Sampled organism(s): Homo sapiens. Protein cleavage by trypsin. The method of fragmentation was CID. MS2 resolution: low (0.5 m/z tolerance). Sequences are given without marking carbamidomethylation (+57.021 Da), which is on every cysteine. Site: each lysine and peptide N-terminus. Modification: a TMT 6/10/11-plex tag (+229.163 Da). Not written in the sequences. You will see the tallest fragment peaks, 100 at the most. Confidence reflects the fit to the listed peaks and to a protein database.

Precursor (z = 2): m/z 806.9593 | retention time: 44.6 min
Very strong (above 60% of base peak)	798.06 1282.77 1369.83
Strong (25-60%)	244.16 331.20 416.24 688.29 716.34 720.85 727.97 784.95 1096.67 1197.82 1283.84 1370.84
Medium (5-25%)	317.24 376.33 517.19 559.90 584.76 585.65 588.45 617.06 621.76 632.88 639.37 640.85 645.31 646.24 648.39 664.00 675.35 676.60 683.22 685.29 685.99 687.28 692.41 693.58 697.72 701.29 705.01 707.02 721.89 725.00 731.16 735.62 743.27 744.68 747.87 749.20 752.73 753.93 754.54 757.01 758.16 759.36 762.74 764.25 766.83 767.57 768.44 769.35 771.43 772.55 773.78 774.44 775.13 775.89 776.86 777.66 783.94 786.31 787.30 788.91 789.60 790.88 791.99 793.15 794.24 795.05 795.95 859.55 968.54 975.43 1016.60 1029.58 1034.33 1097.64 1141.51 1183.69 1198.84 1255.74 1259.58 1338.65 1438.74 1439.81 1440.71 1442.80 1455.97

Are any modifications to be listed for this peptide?
Negative.

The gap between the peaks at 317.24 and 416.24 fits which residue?
gap=99.00; residue=valine (V); residue mass=99.07

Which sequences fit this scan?
SVPAGLTLQSVSPQ - 99%

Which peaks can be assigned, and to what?
244.16 y2, 317.24 b1, 331.20 y3, 416.24 b2, 517.19 y5, 645.31 y6, 646.24 y6 13C, 754.54 b6, 798.06 precursor-H2O++, 859.55 y8, 968.54 b8, 1029.58 y10, 1096.67 b9, 1097.64 b9 13C, 1183.69 b10, 1197.82 y12, 1198.84 y12 13C, 1282.77 b11, 1283.84 b11 13C, 1369.83 b12, 1370.84 b12 13C

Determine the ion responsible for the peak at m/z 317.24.
At m/z 317.24 the ion is b1, which denotes the first residue (S), charge 1+.

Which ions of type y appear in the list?
y2, y3, y5, y6, y8, y10 and y12.